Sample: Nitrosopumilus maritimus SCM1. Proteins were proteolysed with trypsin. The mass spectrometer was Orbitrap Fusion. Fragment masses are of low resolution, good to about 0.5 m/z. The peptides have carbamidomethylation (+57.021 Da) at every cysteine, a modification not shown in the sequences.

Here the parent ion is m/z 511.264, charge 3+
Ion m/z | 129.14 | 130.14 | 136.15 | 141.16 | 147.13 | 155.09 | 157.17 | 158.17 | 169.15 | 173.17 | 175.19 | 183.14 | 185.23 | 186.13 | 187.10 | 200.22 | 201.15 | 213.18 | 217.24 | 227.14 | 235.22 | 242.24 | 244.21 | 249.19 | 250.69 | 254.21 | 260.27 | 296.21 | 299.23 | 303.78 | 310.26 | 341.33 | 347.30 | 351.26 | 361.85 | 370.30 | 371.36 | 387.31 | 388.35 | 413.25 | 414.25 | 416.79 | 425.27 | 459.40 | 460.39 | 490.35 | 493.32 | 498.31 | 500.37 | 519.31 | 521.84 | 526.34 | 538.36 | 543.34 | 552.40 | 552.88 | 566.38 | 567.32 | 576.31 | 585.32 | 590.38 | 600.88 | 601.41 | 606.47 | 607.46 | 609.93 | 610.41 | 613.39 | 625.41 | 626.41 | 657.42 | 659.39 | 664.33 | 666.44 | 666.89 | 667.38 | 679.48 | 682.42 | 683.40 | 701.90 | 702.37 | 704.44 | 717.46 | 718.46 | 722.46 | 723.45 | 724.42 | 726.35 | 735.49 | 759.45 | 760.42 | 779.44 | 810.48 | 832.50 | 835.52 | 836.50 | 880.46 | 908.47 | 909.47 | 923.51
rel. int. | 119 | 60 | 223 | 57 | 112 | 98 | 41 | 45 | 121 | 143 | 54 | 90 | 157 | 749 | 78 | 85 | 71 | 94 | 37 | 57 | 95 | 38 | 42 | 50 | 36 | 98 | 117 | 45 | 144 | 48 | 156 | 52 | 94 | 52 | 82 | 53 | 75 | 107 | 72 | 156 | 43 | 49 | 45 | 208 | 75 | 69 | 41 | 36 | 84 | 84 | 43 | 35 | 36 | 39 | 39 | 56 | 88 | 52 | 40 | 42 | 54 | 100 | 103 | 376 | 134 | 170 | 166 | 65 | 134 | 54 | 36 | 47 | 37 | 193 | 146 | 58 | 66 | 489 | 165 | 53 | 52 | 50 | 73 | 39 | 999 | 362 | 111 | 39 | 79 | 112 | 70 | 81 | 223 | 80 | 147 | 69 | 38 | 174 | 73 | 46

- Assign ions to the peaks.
  y1 +K: 147.13
y2 +L: 260.27
y4 +AQ: 459.40
y5 +F: 606.47
y6 +E: 735.49
y7 +P: 832.50
y9^2 +RD: 552.40
y10^2 +D: 609.93
y11^2 +L: 666.44
b5: 585.32
y1-18: 129.14
b2-18: 183.14
b6-18: 682.42
b7-18: 779.44
b8-18: 908.47
a2: 173.17
y4+i: 460.39
y5+i: 607.46
b6-18+i: 683.40
b8-18+i: 909.47

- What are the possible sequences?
  EALDRDPEFAQLK
How sure: secure

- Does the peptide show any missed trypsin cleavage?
  1 found, after R5.